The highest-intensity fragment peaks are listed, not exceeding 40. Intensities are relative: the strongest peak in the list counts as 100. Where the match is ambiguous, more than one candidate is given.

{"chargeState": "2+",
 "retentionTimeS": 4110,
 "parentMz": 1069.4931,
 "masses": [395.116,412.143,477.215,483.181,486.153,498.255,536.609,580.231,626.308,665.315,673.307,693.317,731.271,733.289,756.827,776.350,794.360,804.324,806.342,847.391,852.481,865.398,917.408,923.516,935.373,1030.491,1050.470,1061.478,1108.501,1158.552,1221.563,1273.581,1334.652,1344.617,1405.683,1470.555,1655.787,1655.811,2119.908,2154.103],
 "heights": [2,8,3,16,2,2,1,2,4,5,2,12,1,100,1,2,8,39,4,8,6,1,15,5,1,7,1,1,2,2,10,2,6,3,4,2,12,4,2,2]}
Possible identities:
  QQEM[Oxidation]EAADTEPFAVWLEK - 35%
Peak assignments: b6 = 733.289 | b7 = 804.324 | y11 = 1334.652 | y12 = 1405.683

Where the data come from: The sample comes from Escherichia coli. Tryptic digest of Escherichia coli proteins was fractionated by strong cation exchange (SCX) StageTips and measured on a trapped ion mobility instrument. The data serve to test a model that predicts peptide collision cross section (CCS) values. Recorded for this sample: run type: fraction series; extract: tryptic digest, SCX StageTip fractionation; fraction: SCX fraction 2. Digest: trypsin. The experiment used timsTOF Pro as its mass spectrometer.